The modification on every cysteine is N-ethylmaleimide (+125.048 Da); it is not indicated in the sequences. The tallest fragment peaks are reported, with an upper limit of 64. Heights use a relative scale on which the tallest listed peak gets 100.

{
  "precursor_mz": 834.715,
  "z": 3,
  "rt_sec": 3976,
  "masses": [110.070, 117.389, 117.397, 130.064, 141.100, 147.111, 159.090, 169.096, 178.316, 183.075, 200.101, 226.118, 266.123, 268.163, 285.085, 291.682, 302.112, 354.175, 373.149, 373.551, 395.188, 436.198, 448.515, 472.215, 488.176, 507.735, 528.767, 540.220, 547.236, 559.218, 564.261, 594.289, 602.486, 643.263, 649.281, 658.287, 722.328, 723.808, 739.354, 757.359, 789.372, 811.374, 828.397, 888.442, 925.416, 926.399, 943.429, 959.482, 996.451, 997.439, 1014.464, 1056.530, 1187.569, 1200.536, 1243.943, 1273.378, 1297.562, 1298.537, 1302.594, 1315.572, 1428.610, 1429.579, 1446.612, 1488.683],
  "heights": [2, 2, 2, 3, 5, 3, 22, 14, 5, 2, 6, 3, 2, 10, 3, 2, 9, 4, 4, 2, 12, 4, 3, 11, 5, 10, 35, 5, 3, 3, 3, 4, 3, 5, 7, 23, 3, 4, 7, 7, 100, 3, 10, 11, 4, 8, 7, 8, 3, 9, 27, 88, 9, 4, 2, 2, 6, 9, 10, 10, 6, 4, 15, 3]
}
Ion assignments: 147.111 (y(1) +K) | 436.198 (y(4) +SSD) | 564.261 (y(5) +Q) | 789.372 (y(7) +PQ) | 395.188 (y(7)^2) | 888.442 (y(8) +V) | 959.482 (y(9) +A) | 1056.530 (y(10) +P) | 528.767 (y(10)^2) | 1187.569 (y(11) +M) | 594.289 (y(11)^2) | 1302.594 (y(12) +D) | 1488.683 (y(13) +W) | 266.123 (b(2) +QH) | 757.359 (b(6)) | 828.397 (b(7) +A) | 943.429 (b(8) +D) | 472.215 (b(8)^2) | 1014.464 (b(9) +A) | 507.735 (b(9)^2) | 1200.536 (b(10) +W) | 1315.572 (b(11) +D) | 658.287 (b(11)^2) | 1446.612 (b(12) +M) | 723.808 (b(12)^2) | 547.236 (y(5)-17) | 540.220 (b(4)-17) | 739.354 (b(6)-18) | 811.374 (b(7)-17) | 925.416 (b(8)-18) | 926.399 (b(8)-17) | 996.451 (b(9)-18) | 997.439 (b(9)-17) | 1297.562 (b(11)-18) | 1298.537 (b(11)-17) | 649.281 (b(11)-18^2) | 1428.610 (b(12)-18) | 1429.579 (b(12)-17) | 141.100 (internal-PA-28) | 169.096 (internal-PA) | 226.118 (internal-PQ) | 268.163 (internal-PAV) | 302.112 (internal-WD) | 354.175 (internal-PQQ) | 373.149 (internal-DAW) | 488.176 (internal-DAWD) | 643.263 (internal-PQQSSD) | 110.070 (immonium H) | 159.090 (immonium W)
Rank 1: QHQYSLADAWDMPAVPQQSSDK (0.99)
PTMs: none
Formula: C108H160N30O37S
Calculated monoisotopic mass: 2501.1281 Da
Share of listed intensity explained: 93%
Bond coverage: 14 of 21
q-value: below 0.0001
Neutral mass: 2501.123 Da

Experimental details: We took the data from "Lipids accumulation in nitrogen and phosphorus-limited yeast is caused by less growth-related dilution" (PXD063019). The study covers Yarrowia lipolytica and Rhodotorula toruloides. Protease used: trypsin. Method used for fragmentation: HCD.